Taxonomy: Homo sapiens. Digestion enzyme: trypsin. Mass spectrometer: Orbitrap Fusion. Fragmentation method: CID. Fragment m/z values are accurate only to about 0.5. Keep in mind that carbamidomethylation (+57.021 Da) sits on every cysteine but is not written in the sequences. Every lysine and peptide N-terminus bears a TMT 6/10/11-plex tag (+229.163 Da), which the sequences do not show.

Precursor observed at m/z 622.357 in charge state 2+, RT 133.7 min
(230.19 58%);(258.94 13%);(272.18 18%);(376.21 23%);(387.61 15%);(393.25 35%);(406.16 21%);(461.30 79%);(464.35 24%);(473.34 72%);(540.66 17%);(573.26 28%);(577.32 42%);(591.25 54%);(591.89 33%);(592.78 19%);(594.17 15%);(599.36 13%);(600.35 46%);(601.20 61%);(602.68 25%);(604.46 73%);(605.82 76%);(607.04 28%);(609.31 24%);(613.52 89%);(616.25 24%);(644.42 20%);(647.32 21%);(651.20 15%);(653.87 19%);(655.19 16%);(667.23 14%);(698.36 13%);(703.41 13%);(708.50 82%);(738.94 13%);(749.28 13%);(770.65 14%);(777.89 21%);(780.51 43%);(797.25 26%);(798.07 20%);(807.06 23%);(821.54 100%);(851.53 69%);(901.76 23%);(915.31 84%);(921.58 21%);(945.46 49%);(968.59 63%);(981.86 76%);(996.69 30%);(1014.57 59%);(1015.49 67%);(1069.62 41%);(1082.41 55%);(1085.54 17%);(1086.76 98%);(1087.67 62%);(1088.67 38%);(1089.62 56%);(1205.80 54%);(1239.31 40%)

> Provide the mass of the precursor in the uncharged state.
1242.699 Da, the result of (m/z minus 1.00728) times 2.

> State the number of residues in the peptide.
Its length is 8 residues.

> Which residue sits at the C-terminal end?
The residue is arginine (R).

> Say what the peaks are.
780.51 (y6), 851.53 (y7 +A), 393.25 (b1 +Y), 464.35 (b2 +A), 577.32 (b3 +I), 708.50 (b4 +M), 821.54 (b5 +L), 968.59 (b6 +F), 1069.62 (b7 +T), 406.16 (y3-NH3), 613.52 (precursor-H2O 2+)

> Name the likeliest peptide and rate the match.
YAIMLFTR
ID confidence: 0.99

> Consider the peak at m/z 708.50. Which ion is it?
mz=708.50; ion=b4; description=the first 4 residues (YAIM), charge 1+

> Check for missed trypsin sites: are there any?
None were missed.

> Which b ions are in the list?
b1, b2, b3, b4, b5, b6 and b7.

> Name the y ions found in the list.
y6 and y7.